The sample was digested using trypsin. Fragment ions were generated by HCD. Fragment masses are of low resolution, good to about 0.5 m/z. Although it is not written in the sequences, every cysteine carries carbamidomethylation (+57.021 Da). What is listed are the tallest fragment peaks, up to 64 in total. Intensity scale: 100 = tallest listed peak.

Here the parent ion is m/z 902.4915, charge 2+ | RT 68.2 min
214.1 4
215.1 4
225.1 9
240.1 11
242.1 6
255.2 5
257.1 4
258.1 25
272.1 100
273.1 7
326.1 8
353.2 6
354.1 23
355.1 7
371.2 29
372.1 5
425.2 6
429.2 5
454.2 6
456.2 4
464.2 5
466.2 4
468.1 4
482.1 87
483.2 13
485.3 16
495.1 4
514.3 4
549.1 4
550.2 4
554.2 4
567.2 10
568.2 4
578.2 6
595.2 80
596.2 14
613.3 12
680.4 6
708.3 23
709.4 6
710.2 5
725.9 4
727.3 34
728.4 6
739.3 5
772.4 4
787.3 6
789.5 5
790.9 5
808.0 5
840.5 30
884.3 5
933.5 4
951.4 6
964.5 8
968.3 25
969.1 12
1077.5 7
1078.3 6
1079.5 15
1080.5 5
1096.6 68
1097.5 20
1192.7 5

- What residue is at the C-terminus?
  Arginine (R)

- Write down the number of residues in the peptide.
  15 residues.

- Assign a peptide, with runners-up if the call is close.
  (pyro)-QLEQLIQQLNQNVPR (confidence 99%)

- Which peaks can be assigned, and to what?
  225.1 = b2, 272.1 = y2, 326.1 = a3, 353.2 = y3-18, 354.1 = b3, 355.1 = b3 13C, 371.2 = y3, 372.1 = y3 13C, 454.2 = a4, 464.2 = b4-18, 468.1 = y4-17, 482.1 = b4, 483.2 = b4 13C, 485.3 = y4, 567.2 = a5, 578.2 = b5-17, 595.2 = b5, 596.2 = b5 13C, 613.3 = y5, 680.4 = a6, 708.3 = b6, 725.9 = y12^2, 727.3 = y6, 728.4 = y6 13C, 840.5 = y7, 951.4 = y8-17, 964.5 = b8, 968.3 = y8, 1077.5 = b9, 1079.5 = y9-17, 1080.5 = y9-17 13C, 1096.6 = y9, 1097.5 = y9 13C, 1192.7 = y10-17

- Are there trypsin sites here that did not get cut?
  There are none.

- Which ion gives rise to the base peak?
  Ion: y2. m/z: 272.1. Corresponds to the last 2 residues (PR), charge 1+.

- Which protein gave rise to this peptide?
  Stage 0 sporulation protein J (spo0J, P26497), residues 207 to 221.

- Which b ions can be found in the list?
  b2, b3, b4, b5, b6, b8 and b9.